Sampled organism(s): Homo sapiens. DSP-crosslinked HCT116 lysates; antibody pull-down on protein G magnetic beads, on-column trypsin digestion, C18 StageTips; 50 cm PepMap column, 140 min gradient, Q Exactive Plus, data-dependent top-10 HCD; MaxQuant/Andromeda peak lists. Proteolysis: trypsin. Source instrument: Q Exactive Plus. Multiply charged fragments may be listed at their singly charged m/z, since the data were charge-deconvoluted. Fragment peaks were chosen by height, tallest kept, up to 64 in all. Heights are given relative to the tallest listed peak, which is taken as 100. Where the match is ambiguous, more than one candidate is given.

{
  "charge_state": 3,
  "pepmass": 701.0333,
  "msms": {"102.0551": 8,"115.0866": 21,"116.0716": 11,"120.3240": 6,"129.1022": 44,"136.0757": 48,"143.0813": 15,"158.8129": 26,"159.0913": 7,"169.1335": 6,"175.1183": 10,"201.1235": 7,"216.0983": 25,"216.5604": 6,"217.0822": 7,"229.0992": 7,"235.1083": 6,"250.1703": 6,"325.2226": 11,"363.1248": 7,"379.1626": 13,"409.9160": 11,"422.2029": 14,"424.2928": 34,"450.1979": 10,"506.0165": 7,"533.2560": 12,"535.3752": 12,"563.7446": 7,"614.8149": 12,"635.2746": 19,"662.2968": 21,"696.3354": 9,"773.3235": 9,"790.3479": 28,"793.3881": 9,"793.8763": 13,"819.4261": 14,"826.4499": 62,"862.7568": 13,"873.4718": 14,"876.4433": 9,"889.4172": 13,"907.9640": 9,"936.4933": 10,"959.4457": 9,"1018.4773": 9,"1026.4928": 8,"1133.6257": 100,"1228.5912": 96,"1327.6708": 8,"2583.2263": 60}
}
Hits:
* AASGYPVKVPLEVQEADEAK: 0.99
Mods: none
Molecular formula: C93H149N23O32
Calculated monoisotopic mass: 2100.0739 Da
Mass error: +2.0 ppm
Share of listed intensity explained: 58%
Cleavages seen: 11 of 19
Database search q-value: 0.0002
From protein: Valine--tRNA ligase (VARS1, P26640)
Protein's organism: Homo sapiens
Neutral mass: 2100.078 Da
Assignments: y11 at 1228.5912 | y15++ at 826.4499 | Imm-Y at 136.0757 | y1-H2O at 129.1022 | int PVKV at 424.2928 | y7 at 790.3479 | int ASG at 216.0983 | y6 at 662.2968 | a2 at 115.0866 | b2 at 143.0813 | b9 at 873.4718 | a5 at 422.2029 | y8 at 889.4172 | int ASGY at 379.1626 | y5 at 533.2560 | y11++ at 614.8149 | int PVK at 325.2226 | b5 at 450.1979 | y17++ at 936.4933 | y7-NH3 at 773.3235 | y9 at 1018.4773 | y16++ at 907.9640 | y12 at 1327.6708 | Imm-E at 102.0551 | y2-NH3 at 201.1235